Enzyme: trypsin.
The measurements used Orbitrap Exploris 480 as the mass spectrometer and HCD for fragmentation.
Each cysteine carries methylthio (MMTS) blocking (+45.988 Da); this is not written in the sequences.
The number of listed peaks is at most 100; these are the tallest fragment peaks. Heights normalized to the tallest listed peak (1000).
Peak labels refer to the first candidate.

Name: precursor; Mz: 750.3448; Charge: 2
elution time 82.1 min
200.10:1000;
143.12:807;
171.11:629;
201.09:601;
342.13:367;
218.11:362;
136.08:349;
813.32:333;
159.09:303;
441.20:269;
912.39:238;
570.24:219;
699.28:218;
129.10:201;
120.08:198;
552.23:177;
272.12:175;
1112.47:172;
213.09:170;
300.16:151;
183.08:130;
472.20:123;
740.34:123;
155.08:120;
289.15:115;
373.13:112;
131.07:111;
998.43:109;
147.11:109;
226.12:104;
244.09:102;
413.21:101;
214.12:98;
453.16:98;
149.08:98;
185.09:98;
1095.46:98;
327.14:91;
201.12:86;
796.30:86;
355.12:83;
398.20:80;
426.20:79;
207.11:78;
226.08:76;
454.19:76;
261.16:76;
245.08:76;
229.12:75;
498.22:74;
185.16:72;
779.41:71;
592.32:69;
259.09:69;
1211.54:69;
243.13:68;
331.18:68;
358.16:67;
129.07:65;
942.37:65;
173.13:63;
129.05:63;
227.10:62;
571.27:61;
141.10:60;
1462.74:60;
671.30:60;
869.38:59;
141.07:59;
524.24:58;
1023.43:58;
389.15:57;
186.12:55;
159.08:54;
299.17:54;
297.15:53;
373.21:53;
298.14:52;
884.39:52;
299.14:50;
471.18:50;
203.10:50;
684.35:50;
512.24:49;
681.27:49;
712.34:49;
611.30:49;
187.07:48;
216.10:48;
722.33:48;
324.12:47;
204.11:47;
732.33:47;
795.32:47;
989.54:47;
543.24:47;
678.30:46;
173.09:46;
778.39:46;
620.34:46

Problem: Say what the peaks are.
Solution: 218.11 y2+ +QA, 289.15 y3+ +A, 171.11 b2+ +GL, 300.16 b3+ +E, 512.24 b5+ +PD, 740.34 b7+ +EV, 869.38 b8+ +E, 998.43 b9+ +E, 1112.47 b10+ +N, 1211.54 b11+ +V, 200.10 y2-H2O+, 201.09 y2-NH3+, 272.12 y3-NH3+, 722.33 b7-H2O+, 1095.46 b10-NH3+, 143.12 a2+, 299.17 internal VAQ, 324.12 internal EPD-H2O, 342.13 internal EPD, 355.12 internal EEN-H2O, 358.16 internal EVE, 373.13 internal EEN, 441.20 internal PDEV, 472.20 internal VEEN, 570.24 internal PDEVE, 699.28 internal PDEVEE

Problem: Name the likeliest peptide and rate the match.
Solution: GLEPDEVEENVAQA
P(correct): 0.99
Other possibilities: none

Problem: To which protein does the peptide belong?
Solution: 40S ribosomal protein S7 (AXG93_1175s1600, A0A176VMJ0), residues 538 to 551 (other genes whose proteins hold it: 1).

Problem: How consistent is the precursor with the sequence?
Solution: Calc. m/z 750.3466, error -2.5 ppm.